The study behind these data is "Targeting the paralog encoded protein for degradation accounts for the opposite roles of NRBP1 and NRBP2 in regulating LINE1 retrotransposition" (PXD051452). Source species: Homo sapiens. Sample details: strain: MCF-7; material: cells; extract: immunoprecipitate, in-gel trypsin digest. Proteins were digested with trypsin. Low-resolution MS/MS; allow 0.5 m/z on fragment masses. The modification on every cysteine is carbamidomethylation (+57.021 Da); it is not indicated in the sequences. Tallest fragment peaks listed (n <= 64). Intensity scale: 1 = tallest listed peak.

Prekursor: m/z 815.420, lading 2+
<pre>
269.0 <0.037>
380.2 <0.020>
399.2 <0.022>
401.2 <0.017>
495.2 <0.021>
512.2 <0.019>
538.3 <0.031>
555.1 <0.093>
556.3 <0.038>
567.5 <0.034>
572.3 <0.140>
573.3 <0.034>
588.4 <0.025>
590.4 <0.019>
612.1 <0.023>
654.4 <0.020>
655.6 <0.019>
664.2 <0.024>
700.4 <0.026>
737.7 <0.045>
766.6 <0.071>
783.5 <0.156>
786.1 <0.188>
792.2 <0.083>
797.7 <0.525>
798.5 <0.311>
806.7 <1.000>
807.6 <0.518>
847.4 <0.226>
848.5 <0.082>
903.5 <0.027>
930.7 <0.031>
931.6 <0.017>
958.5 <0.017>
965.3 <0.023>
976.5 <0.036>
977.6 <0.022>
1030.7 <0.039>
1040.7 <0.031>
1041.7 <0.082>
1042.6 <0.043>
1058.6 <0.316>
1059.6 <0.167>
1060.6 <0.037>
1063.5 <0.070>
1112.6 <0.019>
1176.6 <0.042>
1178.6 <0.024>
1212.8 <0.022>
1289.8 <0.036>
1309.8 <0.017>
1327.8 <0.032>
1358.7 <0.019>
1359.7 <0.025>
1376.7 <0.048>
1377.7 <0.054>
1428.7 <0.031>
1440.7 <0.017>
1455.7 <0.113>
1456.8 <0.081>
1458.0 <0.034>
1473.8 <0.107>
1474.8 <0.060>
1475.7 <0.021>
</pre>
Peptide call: RPSLLSEFQPGNER - 99%
PTMs: none | Calculated monoisotopic mass: 1628.8271 Da | Matched intensity: 59% | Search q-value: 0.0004 | From protein: Nuclear receptor corepressor 2 (NCOR2, Q9Y618) | Protein positions: 65-78 | Observed mass: 1628.825 Da | Order not shown by the fragments: P10-G11, N12-E13
Peaks accounted for:
<pre>
269.0 <0.037> "n/a"
380.2 <0.020> "n/a"
399.2 <0.022> "n/a"
401.2 <0.017> "y3-NH3"
495.2 <0.021> "n/a"
512.2 <0.019> "n/a"
538.3 <0.031> "n/a"
555.1 <0.093> "y5-NH3"
556.3 <0.038> "y5-NH3 13C"
567.5 <0.034> "b5"
572.3 <0.140> "y5"
573.3 <0.034> "y5 13C"
588.4 <0.025> "n/a"
590.4 <0.019> "n/a"
612.1 <0.023> "n/a"
654.4 <0.020> "b6"
655.6 <0.019> "n/a"
664.2 <0.024> "n/a"
700.4 <0.026> "y6"
737.7 <0.045> "n/a"
766.6 <0.071> "b7-NH3"
783.5 <0.156> "b7"
786.1 <0.188> "n/a"
792.2 <0.083> "n/a"
797.7 <0.525> "n/a"
798.5 <0.311> "n/a"
806.7 <1.000> "p-H2O²⁺"
807.6 <0.518> "n/a"
847.4 <0.226> "y7"
848.5 <0.082> "y7 13C"
903.5 <0.027> "n/a"
930.7 <0.031> "n/a"
931.6 <0.017> "n/a"
958.5 <0.017> "y8-H2O"
965.3 <0.023> "n/a"
976.5 <0.036> "y8"
977.6 <0.022> "y8 13C"
1030.7 <0.039> "a9"
1040.7 <0.031> "b9-H2O"
1041.7 <0.082> "b9-NH3"
1042.6 <0.043> "b9-NH3 13C"
1058.6 <0.316> "b9"
1059.6 <0.167> "b9 13C"
1060.6 <0.037> "n/a"
1063.5 <0.070> "y9"
1112.6 <0.019> "n/a"
1176.6 <0.042> "y10"
1178.6 <0.024> "n/a"
1212.8 <0.022> "b11"
1289.8 <0.036> "y11"
1309.8 <0.017> "n/a"
1327.8 <0.032> "n/a"
1358.7 <0.019> "y12-H2O"
1359.7 <0.025> "y12-NH3"
1376.7 <0.048> "y12"
1377.7 <0.054> "n/a"
1428.7 <0.031> "n/a"
1440.7 <0.017> "n/a"
1455.7 <0.113> "b13"
1456.8 <0.081> "b13 13C"
1458.0 <0.034> "n/a"
1473.8 <0.107> "y13"
1474.8 <0.060> "y13 13C"
1475.7 <0.021> "n/a"
</pre>